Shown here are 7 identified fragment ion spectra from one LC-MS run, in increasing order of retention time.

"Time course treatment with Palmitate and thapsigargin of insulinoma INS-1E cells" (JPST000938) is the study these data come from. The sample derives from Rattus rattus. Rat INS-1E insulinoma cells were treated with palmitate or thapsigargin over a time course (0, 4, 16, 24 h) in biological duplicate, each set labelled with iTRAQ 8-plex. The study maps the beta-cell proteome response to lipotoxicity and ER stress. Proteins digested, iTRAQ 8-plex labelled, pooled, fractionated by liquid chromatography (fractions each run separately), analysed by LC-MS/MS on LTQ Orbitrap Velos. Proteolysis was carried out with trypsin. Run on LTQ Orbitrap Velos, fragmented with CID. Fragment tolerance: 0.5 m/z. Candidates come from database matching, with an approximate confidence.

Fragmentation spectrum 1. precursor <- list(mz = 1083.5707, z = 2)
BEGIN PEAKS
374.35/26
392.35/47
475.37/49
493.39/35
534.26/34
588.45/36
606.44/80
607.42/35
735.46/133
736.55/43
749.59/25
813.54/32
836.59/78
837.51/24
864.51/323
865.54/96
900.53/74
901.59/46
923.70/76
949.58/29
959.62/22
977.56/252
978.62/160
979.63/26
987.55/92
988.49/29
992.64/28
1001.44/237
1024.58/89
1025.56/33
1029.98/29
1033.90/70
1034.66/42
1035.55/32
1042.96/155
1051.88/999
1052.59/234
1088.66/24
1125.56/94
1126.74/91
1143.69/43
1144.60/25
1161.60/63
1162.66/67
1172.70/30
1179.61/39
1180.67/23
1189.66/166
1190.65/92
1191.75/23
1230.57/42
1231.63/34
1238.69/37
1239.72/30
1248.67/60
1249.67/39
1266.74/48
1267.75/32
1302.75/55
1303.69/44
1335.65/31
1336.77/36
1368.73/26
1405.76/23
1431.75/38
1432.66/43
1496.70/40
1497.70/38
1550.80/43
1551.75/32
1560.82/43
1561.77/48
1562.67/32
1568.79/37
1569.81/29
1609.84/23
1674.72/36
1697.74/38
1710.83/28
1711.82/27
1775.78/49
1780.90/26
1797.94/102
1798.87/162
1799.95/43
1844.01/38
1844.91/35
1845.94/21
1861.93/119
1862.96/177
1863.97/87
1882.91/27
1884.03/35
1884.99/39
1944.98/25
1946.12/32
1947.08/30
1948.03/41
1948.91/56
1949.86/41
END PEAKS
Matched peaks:
m/z 813.54: y4
m/z 900.53: y5 +S
m/z 987.55: y6 +S
m/z 1088.66: y7 +T
m/z 1189.66: y8 +T
m/z 1302.75: y9 +I
m/z 1431.75: y10 +E
m/z 1560.82: y11 +E
m/z 392.35: b1 +[+304.2054]-S
m/z 493.39: b2 +T
m/z 606.44: b3 +I
m/z 735.46: b4 +E
m/z 864.51: b5 +E
m/z 977.56: b6 +I
m/z 1179.61: b8 +TT
m/z 1266.74: b9 +S
m/z 1568.79: b12 +SSQ
m/z 1001.44: b13++ +K[+304.2054]
m/z 1172.70: y8-NH3
m/z 475.37: b2-H2O
m/z 588.45: b3-H2O
m/z 959.62: b6-H2O
m/z 1161.60: b8-H2O
m/z 1248.67: b9-H2O
m/z 1335.65: b10-H2O
m/z 1550.80: b12-H2O
m/z 836.59: a5
m/z 949.58: a6
m/z 1238.69: a9
m/z 607.42: b3 iso1
m/z 736.55: b4 iso1
m/z 865.54: b5 iso1
m/z 901.59: y5 iso1
m/z 978.62: b6 iso1
m/z 988.49: y6 iso1
m/z 1180.67: b8 iso1
m/z 1190.65: y8 iso1
m/z 1249.67: b9-H2O iso1
m/z 1267.75: b9 iso1
m/z 1303.69: y9 iso1
m/z 1561.77: y11 iso1
m/z 1569.81: b12 iso1
Peptide call: [+304.2054]-STIEEITTSSSQK[+304.2054]M[+15.9949] [0.99]
Elemental formula: C76[13C]14H156N22[15N]2O34S; Mass error: -3.6 ppm

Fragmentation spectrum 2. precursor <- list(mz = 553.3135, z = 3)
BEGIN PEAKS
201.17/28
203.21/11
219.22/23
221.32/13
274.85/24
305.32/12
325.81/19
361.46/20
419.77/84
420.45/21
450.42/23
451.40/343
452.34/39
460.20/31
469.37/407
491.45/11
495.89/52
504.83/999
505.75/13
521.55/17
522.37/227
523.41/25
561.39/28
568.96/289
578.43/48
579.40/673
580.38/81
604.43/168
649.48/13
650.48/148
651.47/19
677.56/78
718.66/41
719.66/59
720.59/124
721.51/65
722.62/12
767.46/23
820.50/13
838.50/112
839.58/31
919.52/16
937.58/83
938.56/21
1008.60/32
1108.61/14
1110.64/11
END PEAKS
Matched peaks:
m/z 451.40: y1 +K[+304.2054]
m/z 522.37: y2 +A
m/z 579.40: y3 +G
m/z 650.48: y4 +A
m/z 361.46: y5++ +A
m/z 767.46: b4
m/z 838.50: b5 +A
m/z 419.77: b5++
m/z 937.58: b6 +V
m/z 469.37: b6++
m/z 1008.60: b7 +A
m/z 504.83: b7++
m/z 568.96: b9++ +AG
m/z 604.43: b10++ +A
m/z 561.39: y3-H2O
m/z 495.89: b7-H2O++
m/z 452.34: y1 iso1
m/z 523.41: y2 iso1
m/z 580.38: y3 iso1
m/z 651.47: y4 iso1
m/z 839.58: b5 iso1
m/z 938.56: b6 iso1
Peptide call: [+304.2054]-GFEEAVAAGAK[+304.2054] [0.99]
Elemental formula: C60[13C]14H120N18[15N]2O22; Mass error: -6.6 ppm

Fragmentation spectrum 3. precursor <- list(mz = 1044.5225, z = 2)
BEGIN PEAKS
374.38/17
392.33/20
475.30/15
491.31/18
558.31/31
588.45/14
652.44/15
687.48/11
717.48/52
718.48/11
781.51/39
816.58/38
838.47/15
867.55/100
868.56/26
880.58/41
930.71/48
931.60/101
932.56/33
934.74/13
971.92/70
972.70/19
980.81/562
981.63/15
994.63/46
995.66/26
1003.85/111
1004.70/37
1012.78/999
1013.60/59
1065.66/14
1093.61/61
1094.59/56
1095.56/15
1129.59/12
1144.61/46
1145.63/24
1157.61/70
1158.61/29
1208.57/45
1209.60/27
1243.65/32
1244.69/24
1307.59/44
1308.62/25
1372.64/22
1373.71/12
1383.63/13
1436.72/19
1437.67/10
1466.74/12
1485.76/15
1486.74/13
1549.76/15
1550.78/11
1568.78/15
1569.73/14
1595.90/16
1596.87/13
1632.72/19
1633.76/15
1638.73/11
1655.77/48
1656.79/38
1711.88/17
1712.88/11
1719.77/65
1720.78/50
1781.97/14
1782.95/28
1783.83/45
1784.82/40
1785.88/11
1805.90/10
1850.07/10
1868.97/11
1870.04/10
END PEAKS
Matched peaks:
m/z 558.31: y5
m/z 687.48: y6 +E
m/z 931.60: y8 +PM[+15.9949]
m/z 1208.57: y10 +NY
m/z 1307.59: y11 +V
m/z 392.33: b1 +[+304.2054]-S
m/z 781.51: b4 +M[+15.9949]LE
m/z 880.58: b5 +V
m/z 994.63: b6 +N
m/z 1157.61: b7 +Y
m/z 816.58: y7-H2O
m/z 932.56: y8 iso1
m/z 995.66: b6 iso1
m/z 1158.61: b7 iso1
m/z 1209.60: y10 iso1
m/z 1308.62: y11 iso1
Peptide call: [+304.2054]-SM[+15.9949]LEVNYPM[+15.9949]ENGIVR [0.90]
Elemental formula: C82[13C]7H146N23[15N]O29S2; Mass error: -1.4 ppm

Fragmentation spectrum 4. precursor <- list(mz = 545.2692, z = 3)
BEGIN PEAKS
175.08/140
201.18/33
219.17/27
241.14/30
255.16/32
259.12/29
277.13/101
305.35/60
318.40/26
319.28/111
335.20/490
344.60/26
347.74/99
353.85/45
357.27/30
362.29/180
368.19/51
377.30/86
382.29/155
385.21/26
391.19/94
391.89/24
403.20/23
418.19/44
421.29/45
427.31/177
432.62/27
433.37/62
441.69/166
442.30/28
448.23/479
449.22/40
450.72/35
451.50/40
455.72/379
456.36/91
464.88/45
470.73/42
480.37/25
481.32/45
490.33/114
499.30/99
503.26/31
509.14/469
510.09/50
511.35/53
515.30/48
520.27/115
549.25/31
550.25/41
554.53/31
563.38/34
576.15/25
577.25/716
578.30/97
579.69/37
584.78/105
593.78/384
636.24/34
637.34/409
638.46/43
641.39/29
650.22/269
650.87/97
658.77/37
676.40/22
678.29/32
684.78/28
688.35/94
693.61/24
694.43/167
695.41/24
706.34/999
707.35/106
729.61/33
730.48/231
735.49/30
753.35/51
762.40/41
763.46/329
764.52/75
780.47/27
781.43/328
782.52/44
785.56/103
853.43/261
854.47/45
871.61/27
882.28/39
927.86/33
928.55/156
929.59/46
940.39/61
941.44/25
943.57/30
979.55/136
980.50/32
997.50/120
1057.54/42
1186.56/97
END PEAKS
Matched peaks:
m/z 175.08: y1 +R
m/z 335.20: y2 +C[+57.0215]
m/z 448.23: y3 +L
m/z 577.25: y4 +E
m/z 706.34: y5 +E
m/z 353.85: y5++
m/z 853.43: y6 +F
m/z 427.31: y6++
m/z 940.39: y7 +S
m/z 470.73: y7++
m/z 997.50: y8 +G
m/z 499.30: y8++
m/z 563.38: y9++ +Q
m/z 362.29: b1 +[+304.2054]-G
m/z 637.34: b3 +FQ
m/z 319.28: b3++
m/z 694.43: b4 +G
m/z 347.74: b4++
m/z 781.43: b5 +S
m/z 391.19: b5++
m/z 928.55: b6 +F
m/z 1057.54: b7 +E
m/z 1186.56: b8 +E
m/z 593.78: b8++
m/z 650.22: b9++ +L
m/z 730.48: b10++ +C[+57.0215]
m/z 688.35: y5-H2O
m/z 490.33: y8-H2O++
m/z 676.40: b4-H2O
m/z 763.46: b5-H2O
m/z 382.29: b5-H2O++
m/z 455.72: b6-H2O++
m/z 520.27: b7-H2O++
m/z 584.78: b8-H2O++
m/z 481.32: a2
m/z 449.22: y3 iso1
m/z 578.30: y4 iso1
m/z 638.46: b3 iso1
m/z 695.41: b4 iso1
m/z 707.35: y5 iso1
m/z 764.52: b5-H2O iso1
m/z 782.52: b5 iso1
m/z 854.47: y6 iso1
m/z 929.59: b6 iso1
m/z 941.44: y7 iso1
Peptide call: [+304.2054]-GFQGSFEELC[+57.0215]R [0.99]
Elemental formula: C64[13C]7H108N19[15N]O22S; Mass error: -0.9 ppm

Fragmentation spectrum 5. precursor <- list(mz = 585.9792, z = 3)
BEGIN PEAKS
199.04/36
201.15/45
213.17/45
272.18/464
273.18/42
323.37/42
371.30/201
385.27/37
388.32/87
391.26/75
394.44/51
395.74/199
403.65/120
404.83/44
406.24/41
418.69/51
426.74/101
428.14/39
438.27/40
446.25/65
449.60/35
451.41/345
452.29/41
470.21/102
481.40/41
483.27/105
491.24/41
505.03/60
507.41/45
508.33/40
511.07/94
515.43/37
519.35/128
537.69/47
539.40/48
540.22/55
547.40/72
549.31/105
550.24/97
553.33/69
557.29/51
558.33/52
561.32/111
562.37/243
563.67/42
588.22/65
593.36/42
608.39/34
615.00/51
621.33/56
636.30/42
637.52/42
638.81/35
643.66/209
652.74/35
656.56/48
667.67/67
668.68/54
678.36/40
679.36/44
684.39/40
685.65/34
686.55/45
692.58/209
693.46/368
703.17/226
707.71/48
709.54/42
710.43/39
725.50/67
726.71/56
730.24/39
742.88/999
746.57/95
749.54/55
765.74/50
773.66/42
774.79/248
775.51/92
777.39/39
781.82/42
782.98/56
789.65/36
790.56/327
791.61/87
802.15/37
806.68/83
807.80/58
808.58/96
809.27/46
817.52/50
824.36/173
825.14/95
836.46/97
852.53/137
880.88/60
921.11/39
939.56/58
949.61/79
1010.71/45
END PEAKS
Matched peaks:
m/z 272.18: y2 +PR
m/z 371.30: y3 +V
m/z 470.21: y4 +V
m/z 746.57: y6 +EM[+15.9949]
m/z 817.52: y7 +A
m/z 725.50: b3 +[+304.2054]-QYE
m/z 939.56: b5 +TL
m/z 643.66: b8++ +AEM[+15.9949]
m/z 693.46: b9++ +V
m/z 742.88: b10++ +V
m/z 561.32: b7-H2O++
Peptide call: [+304.2054]-QYETLAEM[+15.9949]VVPR [0.90]
Elemental formula: C70[13C]7H126N19[15N]O24S; Mass error: -1.3 ppm

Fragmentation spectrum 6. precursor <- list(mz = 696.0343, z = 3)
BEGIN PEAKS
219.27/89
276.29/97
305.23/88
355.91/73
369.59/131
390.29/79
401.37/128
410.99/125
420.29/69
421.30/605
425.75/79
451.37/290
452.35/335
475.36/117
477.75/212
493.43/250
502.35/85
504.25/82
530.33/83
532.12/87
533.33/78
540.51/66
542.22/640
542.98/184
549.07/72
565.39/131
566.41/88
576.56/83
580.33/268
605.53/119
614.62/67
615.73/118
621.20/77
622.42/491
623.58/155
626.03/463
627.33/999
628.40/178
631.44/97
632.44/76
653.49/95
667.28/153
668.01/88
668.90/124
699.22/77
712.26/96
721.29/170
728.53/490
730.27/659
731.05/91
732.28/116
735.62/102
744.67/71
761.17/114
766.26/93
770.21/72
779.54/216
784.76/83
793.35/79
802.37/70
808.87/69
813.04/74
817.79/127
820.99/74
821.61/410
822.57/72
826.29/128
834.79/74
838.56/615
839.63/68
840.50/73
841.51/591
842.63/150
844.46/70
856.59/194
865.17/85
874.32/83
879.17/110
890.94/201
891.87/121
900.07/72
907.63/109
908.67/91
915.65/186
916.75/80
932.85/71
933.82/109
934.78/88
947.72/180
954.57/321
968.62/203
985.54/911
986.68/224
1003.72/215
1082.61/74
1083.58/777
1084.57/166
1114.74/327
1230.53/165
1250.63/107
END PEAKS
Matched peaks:
m/z 401.37: y3 +LLR
m/z 530.33: y4 +E
m/z 627.33: y5 +P
m/z 728.53: y6 +T
m/z 856.59: y7 +Q
m/z 1003.72: y8 +F
m/z 502.35: y8++
m/z 452.35: b1 +[+304.2054]-F
m/z 580.33: b2 +Q
m/z 841.51: b4 +NM[+15.9949]
m/z 421.30: b4++
m/z 954.57: b5 +L
m/z 1083.58: b6 +E
m/z 730.27: b9++ +FQT
m/z 900.07: b12++ +PEL
m/z 947.72: b13-H2O++
m/z 628.40: y5 iso1
m/z 842.63: b4 iso1
m/z 1084.57: b6 iso1
Peptide call: [+304.2054]-FQNM[+15.9949]LEFQTPELLR [0.99]
Elemental formula: C87[13C]7H148N23[15N]O27S; Mass error: -2.9 ppm

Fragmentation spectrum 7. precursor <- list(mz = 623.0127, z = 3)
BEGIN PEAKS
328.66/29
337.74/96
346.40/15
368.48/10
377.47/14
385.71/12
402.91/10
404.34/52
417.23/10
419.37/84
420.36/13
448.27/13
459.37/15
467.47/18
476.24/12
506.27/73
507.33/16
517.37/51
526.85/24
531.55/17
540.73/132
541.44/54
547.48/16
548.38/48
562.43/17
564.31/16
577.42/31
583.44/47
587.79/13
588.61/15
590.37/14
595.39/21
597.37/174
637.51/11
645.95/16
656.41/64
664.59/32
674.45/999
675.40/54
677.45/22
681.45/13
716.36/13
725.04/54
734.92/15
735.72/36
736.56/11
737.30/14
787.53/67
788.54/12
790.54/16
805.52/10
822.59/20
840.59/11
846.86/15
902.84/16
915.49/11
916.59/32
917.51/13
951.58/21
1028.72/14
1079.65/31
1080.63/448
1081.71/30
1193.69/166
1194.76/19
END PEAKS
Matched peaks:
m/z 419.37: y3 +PFR
m/z 506.27: y4 +S
m/z 577.42: y5 +A
m/z 674.45: y6 +P
m/z 337.74: y6++
m/z 787.53: y7 +I
m/z 916.59: y8 +E
m/z 404.34: b1 +[+304.2054]-V
m/z 517.37: b2 +L
m/z 664.59: b3 +F
m/z 951.58: b6 +ASE
m/z 1080.63: b7 +E
m/z 540.73: b7++
m/z 1193.69: b8 +I
m/z 597.37: b8++
m/z 725.04: b11++ +PAS
m/z 656.41: y6-H2O
m/z 420.36: y3 iso1
m/z 507.33: y4 iso1
m/z 675.40: y6 iso1
m/z 788.54: y7 iso1
m/z 917.51: y8 iso1
m/z 1081.71: b7 iso1
m/z 1194.76: b8 iso1
Peptide call: [+304.2054]-VLFASEEIPASPFR [0.99]
Elemental formula: C80[13C]7H135N20[15N]O24; Mass error: -1.7 ppm